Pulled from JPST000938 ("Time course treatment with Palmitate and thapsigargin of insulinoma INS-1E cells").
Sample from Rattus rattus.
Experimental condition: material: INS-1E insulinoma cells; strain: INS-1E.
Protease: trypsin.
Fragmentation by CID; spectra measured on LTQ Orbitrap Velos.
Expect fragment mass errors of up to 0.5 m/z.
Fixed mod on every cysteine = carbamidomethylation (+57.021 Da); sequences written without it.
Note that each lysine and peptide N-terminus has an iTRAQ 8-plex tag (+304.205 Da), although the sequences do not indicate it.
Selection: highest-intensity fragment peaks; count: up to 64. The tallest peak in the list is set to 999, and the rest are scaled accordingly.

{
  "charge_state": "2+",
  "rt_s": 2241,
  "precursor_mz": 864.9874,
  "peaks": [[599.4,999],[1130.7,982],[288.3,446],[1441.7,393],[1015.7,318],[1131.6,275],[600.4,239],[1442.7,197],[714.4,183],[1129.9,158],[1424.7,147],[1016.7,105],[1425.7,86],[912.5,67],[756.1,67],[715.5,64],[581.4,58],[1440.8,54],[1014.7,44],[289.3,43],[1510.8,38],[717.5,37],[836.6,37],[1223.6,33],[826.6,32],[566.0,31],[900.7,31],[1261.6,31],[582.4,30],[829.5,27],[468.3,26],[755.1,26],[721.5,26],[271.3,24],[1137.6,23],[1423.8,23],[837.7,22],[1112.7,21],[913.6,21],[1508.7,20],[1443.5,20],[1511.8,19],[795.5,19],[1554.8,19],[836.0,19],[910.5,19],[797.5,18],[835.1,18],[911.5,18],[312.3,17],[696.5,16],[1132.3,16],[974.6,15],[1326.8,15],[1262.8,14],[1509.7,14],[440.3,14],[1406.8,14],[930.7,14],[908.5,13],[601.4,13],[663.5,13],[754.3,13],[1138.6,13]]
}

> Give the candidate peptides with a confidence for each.
1. YKDDPVDLR - 99%

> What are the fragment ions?
288.3 y2, 599.4 y5, 714.4 y6, 829.5 y7, 1261.6 y8, 468.3 b1, 900.7 b2, 1015.7 b3, 1130.7 b4, 566.0 b4++, 1326.8 b6, 1441.7 b7, 721.5 b7++, 271.3 y2-NH3, 581.4 y5-H2O, 696.5 y6-H2O, 1112.7 b4-H2O, 1423.8 b7-H2O, 1424.7 b7-NH3, 440.3 a1, 600.4 y5 13C, 715.5 y6 13C, 1016.7 b3 13C, 1131.6 b4 13C, 1262.8 y8 13C, 1425.7 b7-NH3 13C, 1442.7 b7 13C